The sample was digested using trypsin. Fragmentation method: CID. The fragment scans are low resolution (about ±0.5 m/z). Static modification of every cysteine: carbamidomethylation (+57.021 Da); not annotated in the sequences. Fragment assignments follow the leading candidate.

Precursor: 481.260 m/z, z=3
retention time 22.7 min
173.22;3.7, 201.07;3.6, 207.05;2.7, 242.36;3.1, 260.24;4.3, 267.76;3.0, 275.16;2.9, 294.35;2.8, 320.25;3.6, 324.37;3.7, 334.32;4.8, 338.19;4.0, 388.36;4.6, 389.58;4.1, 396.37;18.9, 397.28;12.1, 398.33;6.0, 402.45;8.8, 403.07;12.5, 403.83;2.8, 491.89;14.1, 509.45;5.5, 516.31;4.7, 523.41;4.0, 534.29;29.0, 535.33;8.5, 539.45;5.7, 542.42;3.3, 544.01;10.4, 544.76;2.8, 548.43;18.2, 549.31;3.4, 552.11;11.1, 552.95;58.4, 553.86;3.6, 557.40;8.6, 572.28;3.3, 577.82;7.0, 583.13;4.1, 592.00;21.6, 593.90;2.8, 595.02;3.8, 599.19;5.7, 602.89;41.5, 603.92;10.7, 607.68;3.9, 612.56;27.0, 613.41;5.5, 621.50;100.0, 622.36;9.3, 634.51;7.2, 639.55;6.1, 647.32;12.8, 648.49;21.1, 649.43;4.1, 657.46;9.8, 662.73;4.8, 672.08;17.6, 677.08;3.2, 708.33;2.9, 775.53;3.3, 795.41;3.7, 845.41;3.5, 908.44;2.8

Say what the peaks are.
201.07 is b2 | 260.24 is y2 | 320.25 is b3-18 | 338.19 is b3 | 388.36 is y6^2 | 509.45 is y8^2 | 516.31 is y4-18 | 523.41 is b9^2 | 534.29 is y4 | 535.33 is y4 M+1 | 544.01 is y9-18^2 | 552.95 is y9^2 | 592.00 is b10^2 | 621.50 is y10^2 | 647.32 is y5 | 648.49 is b11^2 | 672.08 is y11^2 | 775.53 is y6 | 795.41 is b7 | 908.44 is b8

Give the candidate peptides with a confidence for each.
VTHSNQQIHHIK
Conf.: 99%

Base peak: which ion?
At m/z 621.50: y10^2, corresponding to the last 10 residues (HSNQQIHHIK), charge 2+.